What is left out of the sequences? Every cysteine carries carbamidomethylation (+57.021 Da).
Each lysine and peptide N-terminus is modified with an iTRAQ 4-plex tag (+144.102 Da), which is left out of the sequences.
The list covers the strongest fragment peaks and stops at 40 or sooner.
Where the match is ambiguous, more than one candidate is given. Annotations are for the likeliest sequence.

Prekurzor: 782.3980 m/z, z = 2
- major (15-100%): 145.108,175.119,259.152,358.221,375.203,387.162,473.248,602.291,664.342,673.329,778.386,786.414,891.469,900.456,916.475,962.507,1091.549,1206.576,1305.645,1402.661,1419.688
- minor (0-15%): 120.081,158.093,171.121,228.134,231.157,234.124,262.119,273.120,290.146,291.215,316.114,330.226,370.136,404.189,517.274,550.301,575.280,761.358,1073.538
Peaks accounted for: y1 (175.12), y2 (290.15), y3 (404.19), y4 (517.27), y5 (664.34), y6 (778.39), y7 (891.47), y8 (962.51), y9 (1091.55), y10 (1206.58), y11 (1305.65), b1 (259.15), b2 (358.22), b3 (473.25), b4 (602.29), b5 (673.33), b6 (786.41), b7 (900.46), y1-NH3 (158.09), y2-NH3 (273.12), y3-NH3 (387.16), y6-NH3 (761.36), y9-H2O (1073.54), a1 (231.16), a2 (330.23), int(IN) (228.13), int(NF-CO) (234.12), int(NF) (262.12), int(DEA) (316.11), int(INF) (375.20), immonium F (120.08), cleaved tag (145.11)
Best match: NVDEAINFINDR
Est. probability: 99%
Mods: only the fixed ones
Formula: C64[13C]3H106N19[15N]O23
Calculated mass: 1562.7811 Da
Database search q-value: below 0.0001
Observed mass: 1562.781 Da
Order not fixed by the main ion series: none

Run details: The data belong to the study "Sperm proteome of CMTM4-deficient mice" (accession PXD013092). The sample comes from Mus musculus. The peptides come from proteins digested with trypsin. Spectra were acquired on Q Exactive.